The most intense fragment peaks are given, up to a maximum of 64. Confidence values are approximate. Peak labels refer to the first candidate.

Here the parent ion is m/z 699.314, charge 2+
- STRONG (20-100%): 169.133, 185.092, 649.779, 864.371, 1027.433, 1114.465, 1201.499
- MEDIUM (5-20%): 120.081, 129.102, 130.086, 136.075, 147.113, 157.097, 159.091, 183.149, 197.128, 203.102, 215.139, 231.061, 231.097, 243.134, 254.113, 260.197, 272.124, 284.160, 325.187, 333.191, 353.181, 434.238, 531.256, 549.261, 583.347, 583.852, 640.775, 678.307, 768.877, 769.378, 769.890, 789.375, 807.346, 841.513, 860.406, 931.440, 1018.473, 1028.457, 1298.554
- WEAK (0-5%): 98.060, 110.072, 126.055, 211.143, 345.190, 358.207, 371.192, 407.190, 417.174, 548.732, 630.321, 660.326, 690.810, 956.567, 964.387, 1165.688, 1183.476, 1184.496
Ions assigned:
ion	m/z
y1 +K	147.11
y2 +W	333.19
y3 +T	434.24
y4 +D	549.26
y5 +E	678.31
y6 +E	807.35
y7 +G	864.37
y8 +Y	1027.43
y9 +S	1114.47
y10 +S	1201.50
y11 +P	1298.55
y11^2	649.78
b2 +VP	197.13
b3 +S	284.16
b4 +S	371.19
b9	964.39
y1-H2O	129.10
y1-NH3	130.09
y4-H2O	531.26
y9-H2O^2	548.73
y10-H2O	1183.48
y11-H2O^2	640.78
b4-H2O	353.18
a2	169.13
int PS-CO	157.10
int PS	185.09
int PSS-H2O	254.11
int PSS	272.12
immonium Y	136.08
immonium W	159.09
Top candidate: VPSSYGEEDTWK (prob. 0.99)
Mods: none | Calculated monoisotopic mass: 1396.6147 Da | Explained intensity: 69% | Bond coverage: 11 of 11 | Measured neutral mass: 1396.613 Da

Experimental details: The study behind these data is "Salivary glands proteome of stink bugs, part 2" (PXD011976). Organism: Nezara viridula. Experimental condition: material: salivary glands; sex and stage: mature female; extract: soluble protein extract, trypsin digest. Peptides were generated by digestion with trypsin. Spectra from Q Exactive Plus.